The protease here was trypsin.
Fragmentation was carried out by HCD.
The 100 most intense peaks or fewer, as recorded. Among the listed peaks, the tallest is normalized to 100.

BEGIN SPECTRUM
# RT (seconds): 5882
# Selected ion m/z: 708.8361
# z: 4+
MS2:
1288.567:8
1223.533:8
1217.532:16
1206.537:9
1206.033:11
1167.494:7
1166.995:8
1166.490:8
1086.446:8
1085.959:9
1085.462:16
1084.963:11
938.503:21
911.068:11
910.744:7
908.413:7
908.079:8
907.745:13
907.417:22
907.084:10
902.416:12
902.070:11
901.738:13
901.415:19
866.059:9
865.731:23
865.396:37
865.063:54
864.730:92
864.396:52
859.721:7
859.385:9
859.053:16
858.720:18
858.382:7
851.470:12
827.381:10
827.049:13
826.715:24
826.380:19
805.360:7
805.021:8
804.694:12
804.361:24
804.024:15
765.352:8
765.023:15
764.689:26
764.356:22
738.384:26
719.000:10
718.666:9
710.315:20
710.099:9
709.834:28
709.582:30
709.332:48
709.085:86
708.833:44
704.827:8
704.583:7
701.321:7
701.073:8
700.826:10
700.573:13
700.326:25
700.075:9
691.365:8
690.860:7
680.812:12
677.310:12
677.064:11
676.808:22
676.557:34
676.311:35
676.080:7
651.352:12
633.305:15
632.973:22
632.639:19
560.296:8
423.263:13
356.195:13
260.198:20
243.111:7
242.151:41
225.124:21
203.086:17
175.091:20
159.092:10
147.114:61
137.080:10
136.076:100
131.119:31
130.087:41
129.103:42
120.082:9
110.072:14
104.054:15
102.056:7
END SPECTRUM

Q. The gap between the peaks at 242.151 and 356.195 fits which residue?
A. The residue mass of asparagine (N) is 114.043, which matches the gap of 114.044.

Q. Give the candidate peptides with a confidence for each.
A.
1) IQNWHEEHRGMLREDSMMEYLK 99%

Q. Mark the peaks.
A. y(1) at 147.114, y(2) at 260.198, y(3) at 423.263, y(7) at 901.415, y(15)+++ at 632.639, y(17)+++ at 718.666, y(18)+++ at 764.356, y(19)+++ at 826.380, y(20)+++ at 864.396, y(21)+++ at 907.084, b(2) at 242.151, b(3) at 356.195, b(19)+++ at 804.024, b(20)+++ at 858.382, y(1)-H2O at 129.103, y(1)-NH3 at 130.087, b(2)-NH3 at 225.124, precursor-NH3++++ at 704.583, precursor++++ at 708.833, int. QN at 243.111, Imm-E at 102.056, Imm-M at 104.054, Imm-H at 110.072, Imm-Y at 136.076, Imm-W at 159.092, Imm-Y 13C at 137.080, y(15)+++ 13C at 632.973, y(15)+++ 13C2 at 633.305, precursor-NH3++++ 13C at 704.827, precursor++++ 13C at 709.085, precursor++++ 13C2 at 709.332, precursor++++ 13C3 at 709.582, y(17)+++ 13C at 719.000, y(18)+++ 13C at 764.689, y(18)+++ 13C2 at 765.023, y(18)+++ 13C3 at 765.352, b(19)+++ 13C at 804.361, b(19)+++ 13C2 at 804.694, y(19)+++ 13C at 826.715, y(19)+++ 13C2 at 827.049, y(19)+++ 13C3 at 827.381, b(20)+++ 13C at 858.720, b(20)+++ 13C2 at 859.053, b(20)+++ 13C3 at 859.385, y(20)+++ 13C at 864.730, y(20)+++ 13C2 at 865.063, y(20)+++ 13C3 at 865.396, y(7) 13C at 902.416, y(21)+++ 13C at 907.417, y(21)+++ 13C2 at 907.745, y(21)+++ 13C3 at 908.079

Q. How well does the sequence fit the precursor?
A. theoretical_mz=708.8308; error=+7.4 ppm.